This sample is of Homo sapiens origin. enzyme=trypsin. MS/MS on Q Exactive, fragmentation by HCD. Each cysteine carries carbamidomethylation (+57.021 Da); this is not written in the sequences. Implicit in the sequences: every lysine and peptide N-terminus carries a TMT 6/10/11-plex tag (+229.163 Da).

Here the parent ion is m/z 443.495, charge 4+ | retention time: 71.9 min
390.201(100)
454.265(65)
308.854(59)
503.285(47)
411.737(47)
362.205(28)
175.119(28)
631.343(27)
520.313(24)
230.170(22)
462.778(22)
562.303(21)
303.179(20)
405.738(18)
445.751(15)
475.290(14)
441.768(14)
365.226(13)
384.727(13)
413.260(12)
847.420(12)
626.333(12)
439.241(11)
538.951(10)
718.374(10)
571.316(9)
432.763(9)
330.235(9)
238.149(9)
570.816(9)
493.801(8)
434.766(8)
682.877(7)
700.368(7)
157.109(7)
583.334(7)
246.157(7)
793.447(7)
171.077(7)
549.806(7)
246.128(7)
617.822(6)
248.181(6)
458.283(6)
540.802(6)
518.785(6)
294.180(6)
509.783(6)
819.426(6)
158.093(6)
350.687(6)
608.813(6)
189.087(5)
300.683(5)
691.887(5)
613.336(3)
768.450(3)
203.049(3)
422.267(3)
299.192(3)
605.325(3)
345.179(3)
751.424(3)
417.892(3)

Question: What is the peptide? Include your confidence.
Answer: CLQSEPARRPTAR
Chance of being right: 0.99

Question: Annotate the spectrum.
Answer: y1-18 = 157.109, y1-17 = 158.093, y1 = 175.119, tag ion = 230.170, y2 = 246.157, y5^2 = 300.683, y8^3 = 308.854, a1 = 362.205, b1 = 390.201, y7-17^2 = 405.738, precursor-17^4 = 439.241, y8-17^2 = 454.265, y8^2 = 462.778, a2 = 475.290, b2 = 503.285, y9-17^2 = 518.785, y10-17^2 = 562.303, y10^2 = 570.816, y10^2 isotope = 571.316, y5-17 = 583.334, b3-18 = 613.336, y11-17^2 = 626.333, b3 = 631.343, y12-17^2 = 682.877, b4-18 = 700.368, b4 = 718.374, a5 = 819.426, b5 = 847.420